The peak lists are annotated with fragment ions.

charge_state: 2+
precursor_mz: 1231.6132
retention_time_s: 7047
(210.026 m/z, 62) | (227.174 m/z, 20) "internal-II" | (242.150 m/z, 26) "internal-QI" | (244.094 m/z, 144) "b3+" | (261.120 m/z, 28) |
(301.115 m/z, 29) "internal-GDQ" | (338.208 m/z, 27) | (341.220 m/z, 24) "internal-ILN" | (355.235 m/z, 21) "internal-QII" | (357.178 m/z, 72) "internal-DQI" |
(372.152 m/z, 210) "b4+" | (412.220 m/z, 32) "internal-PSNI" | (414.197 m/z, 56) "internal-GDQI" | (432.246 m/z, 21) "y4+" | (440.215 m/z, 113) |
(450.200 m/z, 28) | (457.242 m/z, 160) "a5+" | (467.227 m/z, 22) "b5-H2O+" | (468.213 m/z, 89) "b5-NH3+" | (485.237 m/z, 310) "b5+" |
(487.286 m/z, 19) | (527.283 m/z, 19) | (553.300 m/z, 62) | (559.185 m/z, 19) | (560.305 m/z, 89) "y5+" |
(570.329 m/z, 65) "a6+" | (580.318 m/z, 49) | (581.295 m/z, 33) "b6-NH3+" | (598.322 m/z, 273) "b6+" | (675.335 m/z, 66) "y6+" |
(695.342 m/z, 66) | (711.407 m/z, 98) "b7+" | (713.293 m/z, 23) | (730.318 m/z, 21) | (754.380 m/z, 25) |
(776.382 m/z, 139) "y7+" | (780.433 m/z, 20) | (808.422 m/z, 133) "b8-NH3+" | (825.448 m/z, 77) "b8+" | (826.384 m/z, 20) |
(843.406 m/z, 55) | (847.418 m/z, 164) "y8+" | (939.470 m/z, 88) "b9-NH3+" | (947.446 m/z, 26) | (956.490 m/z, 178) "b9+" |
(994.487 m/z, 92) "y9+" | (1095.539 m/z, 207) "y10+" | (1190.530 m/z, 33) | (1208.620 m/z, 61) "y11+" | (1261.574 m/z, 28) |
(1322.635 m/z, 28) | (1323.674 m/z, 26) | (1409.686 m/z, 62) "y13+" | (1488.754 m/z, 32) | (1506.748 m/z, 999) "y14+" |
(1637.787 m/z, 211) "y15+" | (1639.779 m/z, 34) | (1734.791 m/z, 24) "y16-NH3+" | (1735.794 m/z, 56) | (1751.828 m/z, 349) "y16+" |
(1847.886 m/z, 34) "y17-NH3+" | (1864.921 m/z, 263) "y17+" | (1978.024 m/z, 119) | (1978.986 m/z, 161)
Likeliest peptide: AGDQIILNMPSNITFATDQDAVK
Match confidence: secure
Competing matches: -
Chemical formula: C106H172N28O37S
Error: -1.6 ppm
Backbone bonds with an ion: 16 of 22
Observed mass: 2461.212 Da

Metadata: Protease: trypsin. MS/MS acquired on Q Exactive.